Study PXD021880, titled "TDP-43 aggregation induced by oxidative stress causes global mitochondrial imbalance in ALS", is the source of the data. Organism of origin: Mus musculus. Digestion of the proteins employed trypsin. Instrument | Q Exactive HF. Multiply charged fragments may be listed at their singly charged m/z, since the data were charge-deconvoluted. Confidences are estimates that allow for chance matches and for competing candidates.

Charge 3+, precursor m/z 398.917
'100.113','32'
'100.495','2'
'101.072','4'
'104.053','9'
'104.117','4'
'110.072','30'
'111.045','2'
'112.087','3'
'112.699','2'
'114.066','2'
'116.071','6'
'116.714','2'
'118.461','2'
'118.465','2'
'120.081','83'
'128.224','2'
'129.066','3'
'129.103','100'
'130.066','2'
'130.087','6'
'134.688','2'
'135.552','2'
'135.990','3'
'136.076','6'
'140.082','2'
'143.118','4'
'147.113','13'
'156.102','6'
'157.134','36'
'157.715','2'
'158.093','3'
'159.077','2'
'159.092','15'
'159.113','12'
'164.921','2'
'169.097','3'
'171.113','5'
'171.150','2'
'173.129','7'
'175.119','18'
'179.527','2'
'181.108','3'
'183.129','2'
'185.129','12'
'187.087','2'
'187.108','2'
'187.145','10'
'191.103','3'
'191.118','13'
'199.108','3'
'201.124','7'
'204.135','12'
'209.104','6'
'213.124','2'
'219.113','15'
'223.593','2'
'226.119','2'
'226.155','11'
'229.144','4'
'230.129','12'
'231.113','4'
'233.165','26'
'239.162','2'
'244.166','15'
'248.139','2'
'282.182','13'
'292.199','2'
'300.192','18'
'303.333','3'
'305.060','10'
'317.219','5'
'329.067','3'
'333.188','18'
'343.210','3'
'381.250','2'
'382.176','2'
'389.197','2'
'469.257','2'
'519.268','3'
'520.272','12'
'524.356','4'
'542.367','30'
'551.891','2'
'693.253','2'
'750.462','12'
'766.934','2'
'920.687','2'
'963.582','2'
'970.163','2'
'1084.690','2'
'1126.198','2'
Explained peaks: 147.113: y1, 204.135: y2, 317.219: y3, 159.113: y3 2+, 542.367: y5, 750.462: y7, 185.129: b2, 129.103: y1-H2O, 130.087: y1-NH3, 187.108: y2-NH3, 300.192: y3-NH3, 157.134: a2, 469.257: int. FIAH, 110.072: Imm-H, 120.081: Imm-F
Interpretation: LAFIAHPKLGK
Est. probability: 0.99
PTMs: none
Formula: C58H95N15O12
Theoretical neutral mass: 1193.7285 Da
Cleavages seen: 6 of 10
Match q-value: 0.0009